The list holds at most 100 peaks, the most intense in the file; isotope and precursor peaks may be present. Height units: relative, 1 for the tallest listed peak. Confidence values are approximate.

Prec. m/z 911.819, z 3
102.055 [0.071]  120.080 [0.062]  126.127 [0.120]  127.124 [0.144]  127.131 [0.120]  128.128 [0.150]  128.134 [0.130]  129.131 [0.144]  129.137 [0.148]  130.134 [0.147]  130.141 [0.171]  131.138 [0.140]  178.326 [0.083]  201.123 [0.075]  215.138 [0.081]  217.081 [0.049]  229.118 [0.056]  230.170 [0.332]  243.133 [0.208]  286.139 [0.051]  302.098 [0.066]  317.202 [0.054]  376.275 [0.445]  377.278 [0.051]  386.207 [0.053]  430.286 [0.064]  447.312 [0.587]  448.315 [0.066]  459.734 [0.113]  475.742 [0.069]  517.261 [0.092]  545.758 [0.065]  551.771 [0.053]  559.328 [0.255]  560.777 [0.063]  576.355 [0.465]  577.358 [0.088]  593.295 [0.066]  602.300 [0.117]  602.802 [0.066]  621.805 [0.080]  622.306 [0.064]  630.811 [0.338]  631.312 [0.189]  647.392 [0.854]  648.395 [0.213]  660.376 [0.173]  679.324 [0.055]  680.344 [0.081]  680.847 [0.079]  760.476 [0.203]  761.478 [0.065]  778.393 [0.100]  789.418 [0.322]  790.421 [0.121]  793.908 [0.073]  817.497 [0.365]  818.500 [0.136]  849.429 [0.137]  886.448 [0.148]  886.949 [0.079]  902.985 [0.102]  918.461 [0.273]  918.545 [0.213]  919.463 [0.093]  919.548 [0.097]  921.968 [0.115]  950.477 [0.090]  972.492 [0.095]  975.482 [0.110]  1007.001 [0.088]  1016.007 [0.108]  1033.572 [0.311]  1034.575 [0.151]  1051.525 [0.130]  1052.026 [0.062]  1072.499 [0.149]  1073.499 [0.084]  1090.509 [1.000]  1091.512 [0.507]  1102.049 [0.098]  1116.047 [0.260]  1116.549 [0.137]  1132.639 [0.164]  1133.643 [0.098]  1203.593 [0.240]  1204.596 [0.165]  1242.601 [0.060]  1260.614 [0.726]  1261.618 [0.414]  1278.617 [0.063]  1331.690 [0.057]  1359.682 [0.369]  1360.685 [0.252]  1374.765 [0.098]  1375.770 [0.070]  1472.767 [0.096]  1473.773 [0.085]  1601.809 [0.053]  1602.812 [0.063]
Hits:
  [TMT6plex]-SLETEEGDLGVLEVDTGIAEAK[TMT6plex] (0.99)
PTMs: a TMT 6/10/11-plex tag on the N-terminus and a TMT 6/10/11-plex tag on K22; Molecular formula: C112[13C]8H199N25[15N]2O44; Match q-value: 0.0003; Species: Mus musculus; Order not shown by the fragments: none
Interpreted peaks: 1090.509 = b8, 647.392 = y4, 1260.614 = b10, 447.312 = y2, 1091.512 = b8 M+1, 576.355 = y3, 376.275 = y1, 1261.618 = b10 M+1, 1359.682 = b11, 817.497 = y6, 230.170 = whole tag, 789.418 = b5, 1033.572 = y8, 918.461 = b6, 559.328 = b3, 1360.685 = b11 M+1, 1203.593 = b9, 918.545 = y7, 648.395 = y4 M+1, 243.133 = int LE, 760.476 = y5, 660.376 = b4, 130.141 = reporter, 1204.596 = b9 M+1, 1132.639 = y9, 1034.575 = y8 M+1, 128.128 = reporter, 1072.499 = b8-H2O, 129.137 = reporter, 130.134 = reporter, 127.124 = reporter, 129.131 = reporter, 131.138 = reporter, 818.500 = y6 M+1, 128.134 = reporter, 790.421 = b5 M+1, 126.127 = reporter, 127.131 = reporter, 975.482 = b7, 1374.765 = y11, 1133.643 = y9 M+1, 919.548 = y7 M+1, 1472.767 = b12, 919.463 = b6 M+1, 577.358 = y3 M+1, 1473.773 = b12 M+1, 1073.499 = b8-H2O M+1, 215.138 = int LE-CO, 201.123 = int DL-CO, 102.055 = imm E, 1375.770 = y11 M+1, 448.315 = y2 M+1, 302.098 = int EGD, 761.478 = y5 M+1, 430.286 = b2, 1602.812 = b13 M+1, 1242.601 = b10-H2O, 1331.690 = a11, 229.118 = int DL, 317.202 = b1, 1601.809 = b13, 286.139 = int GDL, 377.278 = y1 M+1, 217.081 = int DT

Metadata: The biological source of the sample is Mus musculus. Proteolytic enzyme: trypsin. The peptides were measured on Orbitrap Fusion Lumos.